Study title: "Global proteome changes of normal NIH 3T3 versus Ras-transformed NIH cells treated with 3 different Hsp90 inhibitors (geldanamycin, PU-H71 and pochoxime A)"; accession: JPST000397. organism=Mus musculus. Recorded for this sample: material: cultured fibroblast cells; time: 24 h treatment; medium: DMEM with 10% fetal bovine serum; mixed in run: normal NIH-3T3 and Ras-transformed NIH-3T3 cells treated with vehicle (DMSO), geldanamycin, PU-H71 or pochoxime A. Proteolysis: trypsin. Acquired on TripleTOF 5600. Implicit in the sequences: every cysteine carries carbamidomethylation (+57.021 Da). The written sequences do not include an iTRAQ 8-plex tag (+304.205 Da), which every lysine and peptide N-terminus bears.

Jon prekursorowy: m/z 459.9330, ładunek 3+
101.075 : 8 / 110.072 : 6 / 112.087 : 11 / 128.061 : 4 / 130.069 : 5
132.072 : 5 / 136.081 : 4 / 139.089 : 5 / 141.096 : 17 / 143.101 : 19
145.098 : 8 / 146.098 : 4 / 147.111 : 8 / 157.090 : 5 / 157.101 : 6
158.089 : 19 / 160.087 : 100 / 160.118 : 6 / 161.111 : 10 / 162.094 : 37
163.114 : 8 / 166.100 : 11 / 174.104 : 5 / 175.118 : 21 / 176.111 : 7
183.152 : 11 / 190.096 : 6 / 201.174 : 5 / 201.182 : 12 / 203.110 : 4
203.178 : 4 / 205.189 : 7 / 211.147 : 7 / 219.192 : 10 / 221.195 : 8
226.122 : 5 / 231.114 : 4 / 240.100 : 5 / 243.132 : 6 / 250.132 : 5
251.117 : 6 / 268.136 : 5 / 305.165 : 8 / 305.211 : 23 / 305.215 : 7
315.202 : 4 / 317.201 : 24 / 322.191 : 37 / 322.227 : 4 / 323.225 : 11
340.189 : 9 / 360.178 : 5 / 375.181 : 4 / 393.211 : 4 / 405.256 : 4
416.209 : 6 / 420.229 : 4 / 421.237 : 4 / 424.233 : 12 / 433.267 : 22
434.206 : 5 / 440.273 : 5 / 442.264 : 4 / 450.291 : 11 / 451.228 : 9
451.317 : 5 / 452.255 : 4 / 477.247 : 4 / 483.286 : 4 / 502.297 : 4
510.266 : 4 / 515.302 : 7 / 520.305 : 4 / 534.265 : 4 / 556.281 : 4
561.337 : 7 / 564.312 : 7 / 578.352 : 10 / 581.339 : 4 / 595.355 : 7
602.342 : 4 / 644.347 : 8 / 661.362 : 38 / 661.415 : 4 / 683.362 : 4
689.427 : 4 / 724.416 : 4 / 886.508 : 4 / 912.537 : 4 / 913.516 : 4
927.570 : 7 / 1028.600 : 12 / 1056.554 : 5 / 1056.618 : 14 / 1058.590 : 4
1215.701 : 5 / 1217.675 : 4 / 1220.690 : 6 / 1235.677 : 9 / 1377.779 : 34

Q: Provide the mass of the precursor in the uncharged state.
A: The expression (m/z − 1.00728) × 3 evaluates to 1376.777 Da.

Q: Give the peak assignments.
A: 112.087 (immonium R-NH3) | 175.118 (y1) | 226.122 (y3²⁺) | 305.165 (y2-NH3) | 305.211 (cleaved tag) | 322.191 (y2) | 340.189 (int PLE) | 433.267 (b1) | 434.206 (y3-NH3) | 451.228 (y3) | 520.305 (b6-NH3²⁺) | 561.337 (b2) | 564.312 (y4) | 602.342 (b7²⁺) | 644.347 (y5-NH3) | 661.362 (y5) | 689.427 (a3) | 927.570 (b5) | 1056.618 (b6)

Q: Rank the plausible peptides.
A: {"QQRPLEFR": "99%"}